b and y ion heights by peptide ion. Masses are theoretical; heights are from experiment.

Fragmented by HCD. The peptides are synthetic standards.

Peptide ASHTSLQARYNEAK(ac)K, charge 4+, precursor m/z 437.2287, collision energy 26
m/z: 147.113 height: 11 assignment: y1
m/z: 242.611 height: 2 assignment: b5 2+
m/z: 296.135 height: 5 assignment: b3
m/z: 299.153 height: 4 assignment: b6 2+
m/z: 317.218 height: 16 assignment: y2
m/z: 363.182 height: 3 assignment: b7 2+
m/z: 383.872 height: 1 assignment: y9 3+
m/z: 388.255 height: 16 assignment: y3
m/z: 397.183 height: 6 assignment: b4
m/z: 475.756 height: 8 assignment: y7 2+
m/z: 476.752 height: 3 assignment: b9 2+
m/z: 484.215 height: 23 assignment: b5
m/z: 511.275 height: 100 assignment: y8 2+
m/z: 517.298 height: 4 assignment: y4
m/z: 529.946 height: 3 assignment: y13 3+
m/z: 558.283 height: 14 assignment: b10 2+
m/z: 558.957 height: 7 assignment: y14 3+
m/z: 575.304 height: 93 assignment: y9 2+
m/z: 597.299 height: 12 assignment: b6
m/z: 615.305 height: 11 assignment: b11 2+
m/z: 631.846 height: 4 assignment: y10 2+
m/z: 675.362 height: 2 assignment: y11 2+
m/z: 679.826 height: 6 assignment: b12 2+
m/z: 725.358 height: 1 assignment: b7
m/z: 725.886 height: 4 assignment: y12 2+
m/z: 794.404 height: 1 assignment: y6

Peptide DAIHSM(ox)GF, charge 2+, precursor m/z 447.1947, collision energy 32
m/z: 166.086 height: 100 assignment: y1
m/z: 187.071 height: 36 assignment: b2
m/z: 223.108 height: 48 assignment: y2
m/z: 262.627 height: 2 assignment: b5 2+
m/z: 300.155 height: 2 assignment: b3
m/z: 336.145 height: 3 assignment: b6 2+
m/z: 364.655 height: 1 assignment: b7 2+
m/z: 370.143 height: 4 assignment: y3
m/z: 437.214 height: 35 assignment: b4
m/z: 457.175 height: 11 assignment: y4
m/z: 524.246 height: 36 assignment: b5
m/z: 594.234 height: 21 assignment: y5
m/z: 671.282 height: 17 assignment: b6
m/z: 707.318 height: 18 assignment: y6
m/z: 728.303 height: 31 assignment: b7
m/z: 778.355 height: 2 assignment: y7

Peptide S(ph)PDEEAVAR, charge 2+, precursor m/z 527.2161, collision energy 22
m/z: 175.119 height: 12 assignment: y1
m/z: 246.156 height: 38 assignment: y2
m/z: 265.058 height: 19 assignment: b2
m/z: 337.677 height: 1 assignment: y6 2+
m/z: 345.224 height: 26 assignment: y3
m/z: 380.085 height: 7 assignment: b3
m/z: 395.190 height: 4 assignment: y7 2+
m/z: 416.262 height: 58 assignment: y4
m/z: 443.717 height: 52 assignment: y8 2+
m/z: 509.128 height: 19 assignment: b4
m/z: 545.304 height: 61 assignment: y5
m/z: 638.171 height: 11 assignment: b5
m/z: 674.347 height: 100 assignment: y6
m/z: 709.208 height: 5 assignment: b6
m/z: 789.374 height: 44 assignment: y7
m/z: 808.276 height: 4 assignment: b7
m/z: 886.427 height: 8 assignment: y8

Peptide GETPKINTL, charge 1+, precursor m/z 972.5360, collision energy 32
m/z: 187.071 height: 8 assignment: b2
m/z: 288.119 height: 8 assignment: b3
m/z: 513.267 height: 11 assignment: b5
m/z: 588.372 height: 8 assignment: y5
m/z: 626.351 height: 84 assignment: b6
m/z: 685.424 height: 100 assignment: y6
m/z: 740.394 height: 22 assignment: b7
m/z: 786.472 height: 13 assignment: y7
m/z: 841.441 height: 13 assignment: b8

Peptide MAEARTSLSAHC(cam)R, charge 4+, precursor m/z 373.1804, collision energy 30
m/z: 175.119 height: 38 assignment: y1
m/z: 203.085 height: 7 assignment: b2
m/z: 236.608 height: 86 assignment: y3 2+
m/z: 272.126 height: 26 assignment: y4 2+
m/z: 315.642 height: 26 assignment: y5 2+
m/z: 335.150 height: 73 assignment: y2
m/z: 372.185 height: 7 assignment: y6 2+
m/z: 386.865 height: 21 assignment: y10 3+
m/z: 415.701 height: 3 assignment: y7 2+
m/z: 429.879 height: 15 assignment: y11 3+
m/z: 453.558 height: 40 assignment: y12 3+
m/z: 466.224 height: 5 assignment: y8 2+
m/z: 472.209 height: 100 assignment: y3
m/z: 543.246 height: 64 assignment: y4
m/z: 579.793 height: 63 assignment: y10 2+
m/z: 630.278 height: 99 assignment: y5
m/z: 644.315 height: 51 assignment: y11 2+
m/z: 743.362 height: 8 assignment: y6
m/z: 830.394 height: 3 assignment: y7
m/z: 931.441 height: 4 assignment: y8

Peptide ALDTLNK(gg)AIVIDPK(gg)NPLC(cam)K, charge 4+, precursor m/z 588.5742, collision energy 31
m/z: 147.113 height: 6 assignment: y1
m/z: 185.128 height: 22 assignment: b2
m/z: 259.144 height: 2 assignment: y4 2+
m/z: 300.155 height: 6 assignment: b3
m/z: 307.143 height: 14 assignment: y2
m/z: 401.203 height: 4 assignment: b4
m/z: 420.228 height: 2 assignment: y3
m/z: 435.738 height: 2 assignment: b7 2+
m/z: 471.256 height: 3 assignment: b8 2+
m/z: 485.761 height: 100 assignment: y7 2+
m/z: 514.287 height: 4 assignment: b5
m/z: 517.280 height: 21 assignment: y4
m/z: 527.798 height: 1 assignment: b9 2+
m/z: 543.274 height: 22 assignment: y8 2+
m/z: 577.332 height: 1 assignment: b10 2+
m/z: 599.816 height: 10 assignment: y9 2+
m/z: 628.330 height: 3 assignment: b6
m/z: 631.323 height: 17 assignment: y5
m/z: 649.350 height: 16 assignment: y10 2+
m/z: 684.714 height: 1 assignment: y16 3+
m/z: 705.892 height: 6 assignment: y11 2+
m/z: 723.056 height: 4 assignment: y17 3+
m/z: 741.411 height: 4 assignment: y12 2+
m/z: 862.480 height: 3 assignment: y13 2+
m/z: 870.468 height: 10 assignment: b7
m/z: 873.461 height: 4 assignment: y6
m/z: 919.501 height: 4 assignment: y14 2+
m/z: 941.505 height: 11 assignment: b8
m/z: 970.514 height: 31 assignment: y7
m/z: 1054.589 height: 4 assignment: b9
m/z: 1085.541 height: 18 assignment: y8
m/z: 1198.625 height: 7 assignment: y9
m/z: 1297.693 height: 2 assignment: y10

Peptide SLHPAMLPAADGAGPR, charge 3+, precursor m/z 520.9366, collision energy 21
m/z: 175.119 height: 3 assignment: y1
m/z: 201.123 height: 1 assignment: b2
m/z: 272.172 height: 1 assignment: y2
m/z: 286.643 height: 2 assignment: y6 2+
m/z: 319.160 height: 1 assignment: b6 2+
m/z: 329.193 height: 11 assignment: y3
m/z: 338.182 height: 3 assignment: b3
m/z: 375.702 height: 10 assignment: b7 2+
m/z: 400.230 height: 5 assignment: y4
m/z: 406.206 height: 100 assignment: y9 2+
m/z: 424.228 height: 21 assignment: b8 2+
m/z: 457.252 height: 18 assignment: y5
m/z: 459.747 height: 15 assignment: b9 2+
m/z: 462.749 height: 4 assignment: y10 2+
m/z: 495.265 height: 13 assignment: b10 2+
m/z: 506.272 height: 1 assignment: b5
m/z: 552.779 height: 5 assignment: b11 2+
m/z: 572.279 height: 25 assignment: y6
m/z: 581.290 height: 6 assignment: b12 2+
m/z: 612.314 height: 1 assignment: y13 2+
m/z: 616.808 height: 4 assignment: b13 2+
m/z: 637.313 height: 20 assignment: b6
m/z: 643.316 height: 18 assignment: y7
m/z: 714.353 height: 16 assignment: y8
m/z: 750.397 height: 52 assignment: b7
m/z: 811.406 height: 20 assignment: y9
m/z: 918.487 height: 8 assignment: b9
m/z: 989.524 height: 1 assignment: b10

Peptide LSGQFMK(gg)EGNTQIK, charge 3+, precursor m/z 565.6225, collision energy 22
m/z: 147.113 height: 6 assignment: y1
m/z: 201.123 height: 22 assignment: b2
m/z: 260.197 height: 3 assignment: y2
m/z: 386.203 height: 5 assignment: b4
m/z: 388.255 height: 1 assignment: y3
m/z: 453.729 height: 2 assignment: b7 2+
m/z: 489.303 height: 5 assignment: y4
m/z: 516.278 height: 18 assignment: y8 2+
m/z: 518.250 height: 4 assignment: b8 2+
m/z: 533.272 height: 5 assignment: b5
m/z: 546.761 height: 2 assignment: b9 2+
m/z: 581.798 height: 12 assignment: y9 2+
m/z: 603.346 height: 5 assignment: y5
m/z: 655.332 height: 19 assignment: y10 2+
m/z: 660.367 height: 23 assignment: y6
m/z: 664.312 height: 6 assignment: b6
m/z: 719.361 height: 6 assignment: y11 2+
m/z: 747.872 height: 72 assignment: y12 2+
m/z: 774.877 height: 2 assignment: b13 2+
m/z: 789.410 height: 22 assignment: y7
m/z: 791.388 height: 100 assignment: y13 2+
m/z: 906.450 height: 2 assignment: b7
m/z: 1031.548 height: 5 assignment: y8
m/z: 1162.589 height: 2 assignment: y9
m/z: 1309.657 height: 2 assignment: y10